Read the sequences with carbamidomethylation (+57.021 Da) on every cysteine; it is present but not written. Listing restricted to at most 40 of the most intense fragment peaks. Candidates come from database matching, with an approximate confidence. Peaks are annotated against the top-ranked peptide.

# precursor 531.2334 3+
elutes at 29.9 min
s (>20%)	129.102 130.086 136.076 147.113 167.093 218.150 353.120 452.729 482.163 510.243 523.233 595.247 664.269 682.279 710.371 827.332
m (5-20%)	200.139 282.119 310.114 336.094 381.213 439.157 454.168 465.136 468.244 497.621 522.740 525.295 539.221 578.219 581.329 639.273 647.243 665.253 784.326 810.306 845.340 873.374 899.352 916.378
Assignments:
147.11 → y1 +K
539.22 → b5
129.10 → y1-18
130.09 → y1-17
Peptide matches:
- HTGENLETCGVCSK, 60%

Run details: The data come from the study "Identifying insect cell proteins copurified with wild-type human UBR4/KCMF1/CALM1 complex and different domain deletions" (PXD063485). The biological material was derived from Trichoplusia ni. Experimental condition: strain: High Five cells; material: purified recombinant human UBR4/KCMF1/CALM1 complex with copurified insect proteins; extract: HisTrap affinity and size-exclusion purification. Digestion enzyme: trypsin. Acquisition details: instrument Orbitrap Exploris 480, fragmentation HCD.